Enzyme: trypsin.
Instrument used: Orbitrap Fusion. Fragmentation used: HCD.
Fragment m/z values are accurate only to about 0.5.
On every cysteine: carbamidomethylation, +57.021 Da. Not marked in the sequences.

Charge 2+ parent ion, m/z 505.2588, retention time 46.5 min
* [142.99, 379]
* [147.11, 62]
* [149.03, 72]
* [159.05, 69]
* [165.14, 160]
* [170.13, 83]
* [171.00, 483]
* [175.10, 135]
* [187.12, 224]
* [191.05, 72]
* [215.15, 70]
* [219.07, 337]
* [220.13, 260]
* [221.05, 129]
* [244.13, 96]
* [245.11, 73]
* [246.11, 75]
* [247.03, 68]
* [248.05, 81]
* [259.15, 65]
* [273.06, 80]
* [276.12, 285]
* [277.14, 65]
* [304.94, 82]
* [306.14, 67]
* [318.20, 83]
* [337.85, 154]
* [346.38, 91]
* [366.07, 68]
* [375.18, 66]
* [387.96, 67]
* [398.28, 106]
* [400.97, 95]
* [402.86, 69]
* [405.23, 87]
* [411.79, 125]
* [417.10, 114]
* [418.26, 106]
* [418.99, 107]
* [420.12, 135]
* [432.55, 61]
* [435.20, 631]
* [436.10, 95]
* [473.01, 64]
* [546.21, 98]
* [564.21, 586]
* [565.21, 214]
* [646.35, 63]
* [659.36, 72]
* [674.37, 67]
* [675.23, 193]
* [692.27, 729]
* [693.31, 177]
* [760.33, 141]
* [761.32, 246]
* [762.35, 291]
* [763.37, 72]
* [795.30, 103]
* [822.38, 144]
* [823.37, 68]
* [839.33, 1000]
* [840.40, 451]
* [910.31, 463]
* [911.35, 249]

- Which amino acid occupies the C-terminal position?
  Arginine, symbol R.

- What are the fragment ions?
  142.99 [a(2)] | 171.00 [b(2)] | 175.10 [y(1)] | 318.20 [b(3)] | 417.10 [y(3)-H2O] | 420.12 [y(6)++] | 435.20 [y(3)] | 436.10 [y(3) isotope] | 546.21 [y(4)-H2O] | 564.21 [y(4)] | 565.21 [y(4) isotope] | 674.37 [y(5)-H2O] | 675.23 [y(5)-NH3] | 692.27 [y(5)] | 693.31 [y(5) isotope] | 839.33 [y(6)] | 840.40 [y(6) isotope] | 910.31 [y(7)] | 911.35 [y(7) isotope]

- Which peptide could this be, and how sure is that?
  VAFQEPYR (99%)

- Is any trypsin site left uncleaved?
  None were missed.